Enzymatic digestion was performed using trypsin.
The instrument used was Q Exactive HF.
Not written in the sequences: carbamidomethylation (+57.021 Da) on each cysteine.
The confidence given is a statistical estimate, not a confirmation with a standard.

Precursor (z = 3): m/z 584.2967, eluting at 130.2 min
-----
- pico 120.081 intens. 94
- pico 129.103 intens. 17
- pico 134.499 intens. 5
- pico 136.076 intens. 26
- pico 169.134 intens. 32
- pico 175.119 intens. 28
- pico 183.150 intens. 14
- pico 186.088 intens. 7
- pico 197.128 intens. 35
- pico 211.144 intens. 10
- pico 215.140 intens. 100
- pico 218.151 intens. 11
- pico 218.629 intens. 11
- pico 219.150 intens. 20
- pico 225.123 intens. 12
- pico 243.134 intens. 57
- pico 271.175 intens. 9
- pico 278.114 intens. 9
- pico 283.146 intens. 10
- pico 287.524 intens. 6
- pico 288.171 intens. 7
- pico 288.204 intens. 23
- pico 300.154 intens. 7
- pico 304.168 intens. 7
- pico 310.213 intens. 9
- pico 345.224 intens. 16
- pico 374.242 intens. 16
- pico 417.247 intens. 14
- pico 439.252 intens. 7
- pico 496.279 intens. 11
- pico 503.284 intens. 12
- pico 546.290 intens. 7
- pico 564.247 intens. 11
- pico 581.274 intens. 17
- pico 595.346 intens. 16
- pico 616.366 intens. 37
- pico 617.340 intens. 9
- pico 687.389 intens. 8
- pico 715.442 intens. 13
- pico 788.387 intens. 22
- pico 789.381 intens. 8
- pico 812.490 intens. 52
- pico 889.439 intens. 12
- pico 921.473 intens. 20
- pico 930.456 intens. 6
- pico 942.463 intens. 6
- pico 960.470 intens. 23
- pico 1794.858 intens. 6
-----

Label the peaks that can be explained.
  120.081 imm F
  129.103 a2
  136.076 imm Y
  175.119 y1
  271.175 y2-NH3
  288.204 y2
  304.168 b3
  417.247 y3
  546.290 y4
  564.247 b5-NH3
  581.274 b5
  788.387 y7
  789.381 y14-NH3++
  889.439 y8
  942.463 y9-H2O
  960.470 y9

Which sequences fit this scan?
VGFYNPLATGNAEELR, 99%
Probably mixed in: ELLPVLEGVAK, charge 2, m/z 584.35; its peaks: y2 218.151, b2 243.134, y4 374.242, y5 503.284, y6 616.366, y8 812.490